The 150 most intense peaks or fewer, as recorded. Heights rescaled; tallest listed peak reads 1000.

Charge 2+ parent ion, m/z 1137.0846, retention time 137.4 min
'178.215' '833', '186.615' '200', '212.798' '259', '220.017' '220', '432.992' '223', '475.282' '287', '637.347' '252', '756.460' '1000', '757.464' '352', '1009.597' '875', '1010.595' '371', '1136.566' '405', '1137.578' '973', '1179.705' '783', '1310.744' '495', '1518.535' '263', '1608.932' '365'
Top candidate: FVSGC(+57.02)DPSIMGIGPVPAISGALK
How sure: toss-up
Close rivals: none
Marked peaks: 756.460 (y8+); 1009.597 (y11+); 1179.705 (y13+); 1310.744 (y14+); 1010.595 (y11+ 13C); 757.464 (y8+ 13C); 475.282 (y5+)

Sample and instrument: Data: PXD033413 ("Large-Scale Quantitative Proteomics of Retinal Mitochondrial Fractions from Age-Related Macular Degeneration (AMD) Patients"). Species of origin: Homo sapiens. Recorded for this sample: material: retinal pigment epithelium, organelle-enriched fraction; clinical group: no AMD (Minnesota Grading System stage 1). The proteins were cleaved with trypsin. Analysis was carried out on Orbitrap Fusion Lumos.